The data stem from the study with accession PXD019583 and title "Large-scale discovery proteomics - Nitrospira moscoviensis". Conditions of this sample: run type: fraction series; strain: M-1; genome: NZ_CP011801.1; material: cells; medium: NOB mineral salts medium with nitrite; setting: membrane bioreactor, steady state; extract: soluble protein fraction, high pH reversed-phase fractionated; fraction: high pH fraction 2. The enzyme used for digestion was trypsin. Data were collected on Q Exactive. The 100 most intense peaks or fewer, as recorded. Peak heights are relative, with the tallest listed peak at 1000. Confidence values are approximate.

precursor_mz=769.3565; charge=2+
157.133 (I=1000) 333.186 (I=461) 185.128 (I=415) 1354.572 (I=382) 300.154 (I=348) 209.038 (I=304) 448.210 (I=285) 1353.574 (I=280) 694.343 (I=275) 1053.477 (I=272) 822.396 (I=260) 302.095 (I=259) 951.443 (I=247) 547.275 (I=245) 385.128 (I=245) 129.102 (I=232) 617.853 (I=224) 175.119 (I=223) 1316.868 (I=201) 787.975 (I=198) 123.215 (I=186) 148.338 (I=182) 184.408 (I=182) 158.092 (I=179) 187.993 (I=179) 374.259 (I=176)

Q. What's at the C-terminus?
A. R (arginine).

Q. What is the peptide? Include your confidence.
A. AIDDATEQFVDASR
P(correct): 99%
Other candidates: none found

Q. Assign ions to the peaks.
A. {"175.119": "y1+", "333.186": "y3+", "448.210": "y4+", "547.275": "y5+", "694.343": "y6+", "822.396": "y7+", "951.443": "y8+", "1353.574": "y12+", "185.128": "b2+", "300.154": "b3+", "158.092": "y1-NH3+", "157.133": "a2+", "302.095": "int. DDA", "1354.572": "y12+ M+1"}